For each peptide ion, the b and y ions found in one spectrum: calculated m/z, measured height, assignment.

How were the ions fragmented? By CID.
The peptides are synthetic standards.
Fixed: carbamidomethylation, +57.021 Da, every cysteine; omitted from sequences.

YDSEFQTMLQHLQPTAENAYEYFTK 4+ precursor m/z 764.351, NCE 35
248.160 : 1 <y2>
279.098 : 13 <b2>
344.171 : 2 <y5 2+>
366.130 : 5 <b3>
395.229 : 2 <y3>
425.703 : 14 <y6 2+>
461.221 : 9 <y7 2+>
495.172 : 10 <b4>
518.243 : 14 <y8 2+>
558.292 : 16 <y4>
582.764 : 11 <y9 2+>
604.625 : 4 <y15 3+>
618.283 : 9 <y10 2+>
642.241 : 12 <b5>
647.311 : 9 <y16 3+>
687.335 : 47 <y5>
690.798 : 19 <b11 2+>
717.333 : 30 <y12 2+>
728.686 : 16 <y18 3+>
747.340 : 57 <b12 2+>
770.299 : 3 <b6>
781.362 : 5 <y13 2+>
811.369 : 100 <b13 2+>
837.904 : 4 <y14 2+>
850.398 : 96 <y6>
859.896 : 9 <b14 2+>
871.347 : 14 <b7>
910.420 : 23 <b15 2+>
921.435 : 58 <y7>
945.938 : 17 <b16 2+>
964.445 : 19 <y24 3+>
970.463 : 5 <y16 2+>
1002.387 : 18 <b8>
1010.459 : 38 <b17 2+>
1027.005 : 9 <y17 2+>
1035.478 : 31 <y8>
1067.481 : 48 <b18 2+>
1092.525 : 2 <y18 2+>
1103.000 : 28 <b19 2+>
1115.471 : 3 <b9>
1164.521 : 5 <y9>
1184.531 : 4 <b20 2+>
1207.078 : 1 <y20 2+>
1235.558 : 4 <y10>
1243.530 : 3 <b10>
1249.052 : 3 <b21 2+>
1330.584 : 1 <b22 2+>
1336.606 : 1 <y11>
1380.589 : 3 <b11>
1433.658 : 4 <y12>
1493.673 : 1 <b12>
1621.732 : 5 <b13>
1674.801 : 1 <y14>

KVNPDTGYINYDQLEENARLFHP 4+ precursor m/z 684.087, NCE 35
220.137 : 1 <b4 2+>
228.171 : 1 <b2>
247.478 : 1 <y6 3+>
253.130 : 1 <y2>
257.145 : 1 <y4 2+>
285.493 : 1 <y7 3+>
328.174 : 1 <b6 2+>
328.507 : 1 <y8 3+>
335.195 : 1 <y5 2+>
342.214 : 3 <b3>
371.521 : 1 <y9 3+>
400.198 : 1 <y3>
409.216 : 1 <y10 3+>
427.735 : 1 <y7 2+>
438.217 : 5 <b8 2+>
439.266 : 2 <b4>
451.902 : 2 <y11 3+>
490.244 : 2 <y12 3+>
492.257 : 4 <y8 2+>
494.759 : 7 <b9 2+>
513.282 : 1 <y4>
544.599 : 11 <y13 3+>
551.780 : 7 <b10 2+>
554.293 : 4 <b5>
556.778 : 10 <y9 2+>
613.320 : 16 <y10 2+>
620.308 : 36 <y15 3+>
633.312 : 24 <b11 2+>
655.341 : 7 <b6>
669.383 : 12 <y5>
674.662 : 9 <y16 3+>
677.349 : 1 <y11 2+>
690.825 : 1 <b12 2+>
693.669 : 1 <y17 3+>
712.362 : 11 <b7>
727.352 : 2 <y18 3+>
734.863 : 58 <y12 2+>
740.420 : 1 <y6>
754.854 : 4 <b13 2+>
778.717 : 1 <b20 3+>
798.045 : 4 <y20 3+>
811.396 : 7 <b14 2+>
816.394 : 46 <y13 2+>
836.059 : 2 <y21 3+>
854.463 : 2 <y7>
869.082 : 2 <y22 3+>
873.416 : 100 <y14 2+>
873.426 : 100 <b22 3+>
875.426 : 41 <b8>
929.958 : 19 <y15 2+>
940.439 : 2 <b16 2+>
983.506 : 1 <y8>
988.510 : 10 <b9>
997.461 : 1 <b17 2+>
1011.489 : 3 <y16 2+>
1090.524 : 1 <y18 2+>
1102.553 : 5 <b10>
1112.548 : 1 <y9>
1167.572 : 1 <b20 2+>
1196.564 : 1 <y20 2+>
1225.632 : 1 <y10>
1253.585 : 1 <y21 2+>
1265.616 : 1 <b11>
1309.635 : 1 <b22 2+>
1353.691 : 1 <y11>
1380.643 : 1 <b12>

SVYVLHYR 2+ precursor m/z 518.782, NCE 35
175.119 : 2 <y1>
187.108 : 6 <b2>
294.666 : 3 <y4 2+>
338.182 : 14 <y2>
344.200 : 3 <y5 2+>
350.171 : 19 <b3>
350.195 : 19 <b6 2+>
425.732 : 100 <y6 2+>
449.239 : 11 <b4>
475.241 : 35 <y3>
475.266 : 35 <y7 2+>
562.324 : 3 <b5>
588.325 : 46 <y4>
687.394 : 26 <y5>
699.382 : 7 <b6>
850.457 : 39 <y6>
862.446 : 3 <b7>
949.525 : 1 <y7>

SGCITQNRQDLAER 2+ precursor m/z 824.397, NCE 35
304.162 : 2 <y2>
305.091 : 5 <b3>
375.199 : 5 <y3>
418.175 : 1 <b4>
444.238 : 1 <y7 2+>
459.217 : 1 <b8 2+>
488.283 : 80 <y4>
501.260 : 1 <y8 2+>
519.223 : 2 <b5>
523.246 : 1 <b9 2+>
565.289 : 1 <y9 2+>
580.759 : 2 <b10 2+>
603.310 : 7 <y5>
615.813 : 6 <y10 2+>
647.282 : 1 <b6>
672.355 : 4 <y11 2+>
672.820 : 4 <b12 2+>
731.368 : 14 <y6>
737.341 : 1 <b13 2+>
761.325 : 4 <b7>
887.469 : 1 <y7>
917.426 : 8 <b8>
1001.512 : 1 <y8>
1045.484 : 5 <b9>
1129.571 : 1 <y9>
1160.511 : 100 <b10>
1230.619 : 1 <y10>
1273.595 : 6 <b11>
1344.632 : 5 <b12>
1473.675 : 27 <b13>
1503.733 : 1 <y12>